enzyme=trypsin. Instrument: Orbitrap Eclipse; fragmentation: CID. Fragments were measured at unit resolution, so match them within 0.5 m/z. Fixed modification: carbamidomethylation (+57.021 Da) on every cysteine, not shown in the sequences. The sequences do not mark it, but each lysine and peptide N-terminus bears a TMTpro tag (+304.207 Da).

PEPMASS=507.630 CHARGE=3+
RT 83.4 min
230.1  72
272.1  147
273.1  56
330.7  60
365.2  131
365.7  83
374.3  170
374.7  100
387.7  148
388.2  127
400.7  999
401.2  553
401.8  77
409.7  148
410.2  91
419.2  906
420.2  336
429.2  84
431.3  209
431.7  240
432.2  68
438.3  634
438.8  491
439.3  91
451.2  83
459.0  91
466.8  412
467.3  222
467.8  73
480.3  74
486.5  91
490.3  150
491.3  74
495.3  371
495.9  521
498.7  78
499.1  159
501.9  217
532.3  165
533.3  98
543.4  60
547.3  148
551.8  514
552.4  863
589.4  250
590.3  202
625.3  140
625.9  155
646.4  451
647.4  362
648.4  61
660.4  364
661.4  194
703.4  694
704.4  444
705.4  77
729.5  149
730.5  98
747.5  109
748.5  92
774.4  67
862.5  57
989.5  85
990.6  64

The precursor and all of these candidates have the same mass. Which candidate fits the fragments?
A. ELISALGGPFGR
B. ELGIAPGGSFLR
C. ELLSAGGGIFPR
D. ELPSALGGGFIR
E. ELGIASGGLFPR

C
Looking at matched b and y ions, we get 9 for A, 2 for B, 13 for C, 2 for D and 8 for E.

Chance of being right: 0.99
Marked peaks:
272.1,y2
330.7,b3++
387.7,y8++
401.2,y3-H2O
419.2,y3
420.2,y3 isotope
429.2,b6-H2O++
431.3,y9++
438.3,b6++
466.8,b7++
486.5,b8-H2O++
495.3,b8++
501.9,precursor-H2O+++
532.3,y4
547.3,b2
551.8,b9++
589.4,y5
625.3,b10++
646.4,y6
660.4,b3
661.4,b3 isotope
703.4,y7
729.5,b4-H2O
747.5,b4
774.4,y8
989.5,b8
990.6,b8 isotope